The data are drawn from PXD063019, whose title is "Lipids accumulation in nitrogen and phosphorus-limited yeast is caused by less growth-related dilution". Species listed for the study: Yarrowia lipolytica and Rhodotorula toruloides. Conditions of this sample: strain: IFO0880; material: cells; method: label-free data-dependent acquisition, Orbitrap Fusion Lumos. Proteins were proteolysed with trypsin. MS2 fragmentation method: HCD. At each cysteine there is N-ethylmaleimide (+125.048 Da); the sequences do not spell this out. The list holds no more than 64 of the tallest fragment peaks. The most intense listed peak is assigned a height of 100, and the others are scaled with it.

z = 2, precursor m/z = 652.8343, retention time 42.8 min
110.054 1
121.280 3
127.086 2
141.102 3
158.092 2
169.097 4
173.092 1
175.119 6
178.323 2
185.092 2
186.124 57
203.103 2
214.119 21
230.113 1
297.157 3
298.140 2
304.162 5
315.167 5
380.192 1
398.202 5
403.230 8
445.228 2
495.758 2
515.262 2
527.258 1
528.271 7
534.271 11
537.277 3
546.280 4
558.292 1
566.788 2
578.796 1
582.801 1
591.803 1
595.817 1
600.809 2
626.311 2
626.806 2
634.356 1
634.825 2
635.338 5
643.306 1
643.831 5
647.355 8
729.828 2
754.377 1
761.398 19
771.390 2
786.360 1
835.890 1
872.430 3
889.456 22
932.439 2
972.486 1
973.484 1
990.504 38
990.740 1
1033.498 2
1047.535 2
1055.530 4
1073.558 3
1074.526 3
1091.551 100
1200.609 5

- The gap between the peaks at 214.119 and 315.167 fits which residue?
  It works out to 101.048, which fits threonine (T) (residue mass 101.048).

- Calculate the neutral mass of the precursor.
  The value is 1303.654 Da, the product of (m/z − 1.00728) and 2.

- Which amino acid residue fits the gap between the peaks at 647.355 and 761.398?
  The residue mass of asparagine (N) is 114.043, which matches the gap of 114.043.

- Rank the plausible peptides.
  NVTTQNLMVER
Est. probability: 0.99

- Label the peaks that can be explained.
  158.092 → y1-NH3
175.119 → y1
185.092 → internal-TT-H2O
186.124 → a2
203.103 → internal-TT
214.119 → b2
230.113 → internal-TQ
297.157 → b3-H2O
298.140 → b3-NH3
304.162 → y2
315.167 → b3
398.202 → b4-H2O
403.230 → y3
445.228 → y7²⁺
495.758 → y8²⁺
534.271 → y4
537.277 → y9-H2O²⁺
546.280 → y9²⁺
595.817 → y10²⁺
643.831 → p-H2O²⁺
647.355 → y5
754.377 → b7-NH3
761.398 → y6
872.430 → y7-NH3
889.456 → y7
972.486 → y8-H2O
973.484 → y8-NH3
990.504 → y8
1074.526 → y9-NH3
1091.551 → y9

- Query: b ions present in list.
  b2 and b3.

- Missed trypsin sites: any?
  No, none.

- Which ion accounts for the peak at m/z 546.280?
  m/z 546.280 is due to y9²⁺, that is, the last 9 residues (TTQNLMVER), charge 2+.

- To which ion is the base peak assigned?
  The signal at m/z 1091.551 is annotated y9: the last 9 residues (TTQNLMVER), charge 1+.